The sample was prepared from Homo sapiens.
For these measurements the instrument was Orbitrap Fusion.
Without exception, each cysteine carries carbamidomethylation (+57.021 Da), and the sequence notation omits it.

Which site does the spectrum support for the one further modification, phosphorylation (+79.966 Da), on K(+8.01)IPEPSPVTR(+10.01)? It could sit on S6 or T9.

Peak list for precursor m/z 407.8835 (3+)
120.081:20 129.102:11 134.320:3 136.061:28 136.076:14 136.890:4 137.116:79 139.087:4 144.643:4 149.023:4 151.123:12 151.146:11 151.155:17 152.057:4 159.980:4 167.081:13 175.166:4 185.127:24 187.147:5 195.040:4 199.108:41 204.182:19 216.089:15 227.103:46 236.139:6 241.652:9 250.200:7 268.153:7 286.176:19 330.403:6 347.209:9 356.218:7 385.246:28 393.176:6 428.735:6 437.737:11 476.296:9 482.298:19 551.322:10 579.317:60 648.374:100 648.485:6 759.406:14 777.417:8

The site is S6, and the peptide is written K(+8.01)IPEPS(+79.97)PVTR(+10.01). Agreement with y2 at 286.176, y3 at 385.246 and y4 at 482.298 is found for S6 but not for T9.

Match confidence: near certain, 99%
Explained peaks: 648.374 (y6-H3PO4) | 385.246 (y3) | 185.127 (y1) | 482.298 (y4) | 286.176 (y2) | 437.737 (y8-H3PO4++) | 551.322 (y5-H3PO4) | 476.296 (b4) | 241.652 (y4++) | 777.417 (y7-H3PO4) | 250.200 (b2)